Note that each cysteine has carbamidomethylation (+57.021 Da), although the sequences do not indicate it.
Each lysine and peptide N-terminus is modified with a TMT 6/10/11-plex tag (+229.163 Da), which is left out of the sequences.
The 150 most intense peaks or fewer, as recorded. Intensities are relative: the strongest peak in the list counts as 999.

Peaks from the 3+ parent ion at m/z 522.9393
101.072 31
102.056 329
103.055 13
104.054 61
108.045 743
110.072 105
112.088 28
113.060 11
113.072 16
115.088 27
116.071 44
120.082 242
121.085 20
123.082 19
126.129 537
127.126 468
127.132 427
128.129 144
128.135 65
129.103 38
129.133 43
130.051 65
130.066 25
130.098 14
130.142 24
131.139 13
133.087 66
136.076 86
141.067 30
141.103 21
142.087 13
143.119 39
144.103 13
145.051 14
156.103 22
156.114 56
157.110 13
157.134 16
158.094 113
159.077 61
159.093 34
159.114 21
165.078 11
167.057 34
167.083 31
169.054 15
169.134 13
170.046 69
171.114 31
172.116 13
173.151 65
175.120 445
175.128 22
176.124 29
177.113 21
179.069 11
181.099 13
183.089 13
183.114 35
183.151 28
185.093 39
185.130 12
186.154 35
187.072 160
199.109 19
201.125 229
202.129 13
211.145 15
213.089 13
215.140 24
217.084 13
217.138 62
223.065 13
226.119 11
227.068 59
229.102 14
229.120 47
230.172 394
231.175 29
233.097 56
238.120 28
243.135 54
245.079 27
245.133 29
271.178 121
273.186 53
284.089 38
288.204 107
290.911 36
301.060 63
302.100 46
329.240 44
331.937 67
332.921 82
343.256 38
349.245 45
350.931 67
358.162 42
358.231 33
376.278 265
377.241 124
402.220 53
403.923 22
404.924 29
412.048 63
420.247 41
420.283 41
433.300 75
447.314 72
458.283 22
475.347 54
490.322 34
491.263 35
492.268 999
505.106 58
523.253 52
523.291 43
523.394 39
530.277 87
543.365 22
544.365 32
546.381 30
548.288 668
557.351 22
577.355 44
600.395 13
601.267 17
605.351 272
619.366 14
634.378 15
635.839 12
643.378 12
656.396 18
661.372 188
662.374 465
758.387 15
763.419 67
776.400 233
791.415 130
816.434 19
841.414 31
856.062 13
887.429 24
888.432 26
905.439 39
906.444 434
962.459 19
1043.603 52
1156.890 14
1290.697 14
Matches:
#1 FDLGEDIEMLR	99%
Theoretical neutral mass: 1565.7962 Da
Bond coverage: 9 of 10
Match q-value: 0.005
Observed mass: 1565.796 Da
What each peak is:
ion	m/z
imm. E	102.056
imm. M	104.054
imm. R-NH3	112.088
imm. F	120.082
imm. F 13C	121.085
reporter	126.129
reporter	127.126
reporter	127.132
reporter	128.129
reporter	128.135
reporter	129.133
reporter	130.142
reporter	131.139
int(LG-CO)	143.119
y1-H2O	157.110
y1-NH3	158.094
int(GE-CO)	159.077
int(LG)	171.114
y1	175.120
y1 13C	176.124
int(GE)	187.072
int(DL-CO)	201.125
int(DL-CO) 13C	202.129
int(IE-CO)	215.140
int(ED-CO)	217.084
int(ML-CO)	217.138
int(ED-H2O)	227.068
int(DL)	229.120
intact tag	230.172
intact tag 13C	231.175
int(IE)	243.135
int(ED)	245.079
int(ML)	245.133
y2-NH3	271.178
int(GED-H2O)	284.089
y2	288.204
int(GED)	302.100
a1	349.245
int(EDI)	358.162
b1	377.241
y3-NH3	402.220
b2	492.268
y4-H2O	530.277
y4	548.288
a3	577.355
b3	605.351
a4	634.378
y5	661.372
b4	662.374
y6-H2O	758.387
a5	763.419
y6	776.400
b5	791.415
y7-H2O	887.429
b6-H2O	888.432
y7	905.439
b6	906.444
y8	962.459

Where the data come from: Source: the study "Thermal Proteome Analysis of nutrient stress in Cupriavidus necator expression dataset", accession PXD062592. The sample was obtained from Cupriavidus necator H16. Experimental condition: strain: H16; material: cells. Digestion was done with trypsin. The spectra were recorded on Q Exactive. Charge deconvolution was applied to those fragments whose charge was readable.